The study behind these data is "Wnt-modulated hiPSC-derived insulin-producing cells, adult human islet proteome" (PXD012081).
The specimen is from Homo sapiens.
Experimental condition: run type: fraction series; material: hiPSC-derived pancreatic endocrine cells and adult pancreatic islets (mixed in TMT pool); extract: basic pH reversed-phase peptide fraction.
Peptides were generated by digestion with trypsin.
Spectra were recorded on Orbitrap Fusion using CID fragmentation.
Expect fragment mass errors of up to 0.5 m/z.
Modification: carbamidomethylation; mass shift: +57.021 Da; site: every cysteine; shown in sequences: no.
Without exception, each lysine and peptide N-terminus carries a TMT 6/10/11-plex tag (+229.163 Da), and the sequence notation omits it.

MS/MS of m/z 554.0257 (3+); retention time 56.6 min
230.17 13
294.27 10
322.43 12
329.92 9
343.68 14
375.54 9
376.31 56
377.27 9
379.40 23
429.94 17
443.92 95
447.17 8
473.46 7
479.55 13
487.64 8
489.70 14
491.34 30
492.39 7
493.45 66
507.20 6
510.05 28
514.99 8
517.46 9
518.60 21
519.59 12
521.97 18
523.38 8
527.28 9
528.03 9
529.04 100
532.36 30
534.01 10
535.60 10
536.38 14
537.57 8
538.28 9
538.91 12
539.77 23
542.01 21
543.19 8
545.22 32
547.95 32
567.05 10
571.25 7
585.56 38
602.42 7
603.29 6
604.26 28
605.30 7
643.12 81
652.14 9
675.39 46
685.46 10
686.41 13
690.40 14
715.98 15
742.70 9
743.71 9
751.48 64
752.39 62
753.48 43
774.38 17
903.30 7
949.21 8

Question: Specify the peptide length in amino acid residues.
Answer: Peptide length = 9 residues.

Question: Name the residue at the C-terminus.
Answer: It is lysine (K).

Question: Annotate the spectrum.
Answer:
| m/z | ion |
|---|---|
| 376.31 | y(1)+ |
| 491.34 | y(2)+ |
| 604.26 | y(3)+ |
| 675.39 | y(4)+ |
| 774.38 | y(5)+ |
| 487.64 | y(7)++ |
| 294.27 | b(1)++ |
| 686.41 | b(2)+ |
| 343.68 | b(2)++ |
| 443.92 | b(4)++ |
| 493.45 | b(5)++ |
| 529.04 | b(6)++ |
| 585.56 | b(7)++ |
| 643.12 | b(8)++ |
| 379.40 | b(3)++ or y(5)-NH3++ |
| 547.95 | p-H2O+++ |
| 377.27 | y(1)+ isotope |
| 492.39 | y(2)+ isotope |
| 605.30 | y(3)+ isotope |

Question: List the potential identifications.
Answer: KVAEVALDK
Assignment confidence: 0.99

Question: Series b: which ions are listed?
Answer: b1, b2, b4, b5, b6, b7 and b8.